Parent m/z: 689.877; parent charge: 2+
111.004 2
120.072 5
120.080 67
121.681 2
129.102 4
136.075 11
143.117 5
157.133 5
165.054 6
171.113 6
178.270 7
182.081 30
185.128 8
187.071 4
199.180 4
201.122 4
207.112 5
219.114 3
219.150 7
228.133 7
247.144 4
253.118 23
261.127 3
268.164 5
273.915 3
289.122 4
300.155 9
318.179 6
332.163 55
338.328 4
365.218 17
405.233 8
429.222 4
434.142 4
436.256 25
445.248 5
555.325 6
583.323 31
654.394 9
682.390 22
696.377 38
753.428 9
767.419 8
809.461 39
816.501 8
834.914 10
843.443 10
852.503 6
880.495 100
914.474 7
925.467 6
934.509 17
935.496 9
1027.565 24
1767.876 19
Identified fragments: y1+ at 182.08, y2+ at 253.12, y9+ at 934.51, b2+ at 185.13, b3+ at 332.16, b4+ at 445.25, b7+ at 696.38, b8+ at 809.46, b9+ at 880.50, b10+ at 1027.57, b3-CH4SO+ at 268.16, b9-CH4SO+ at 816.50, a2+ at 157.13, a9+ at 852.50, int. GL-CO at 143.12, int. GL at 171.11, int. AF at 219.11, int. FV-CO at 219.15, int. FV at 247.14, int. IM[Oxidation] at 261.13, int. AFV at 318.18, int. LPPG at 365.22, int. PPGLA at 436.26, int. PPGLAF at 583.32, immonium F at 120.08, immonium Y at 136.08
Top hit: AIM[Oxidation]LPPGLAFVAY
Match confidence: 99%
Modifications: oxidation on M3
Calculated mass: 1377.7366 Da
Explained intensity: 73%
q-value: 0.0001
Cleavage: one end was not made by the enzyme
Order taken from the database: A1-I2, P5-G7

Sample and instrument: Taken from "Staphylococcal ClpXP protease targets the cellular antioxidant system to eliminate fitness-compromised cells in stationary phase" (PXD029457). The biological material was derived from Staphylococcus aureus. Protein cleavage by trypsin. The instrument was Orbitrap Fusion Lumos.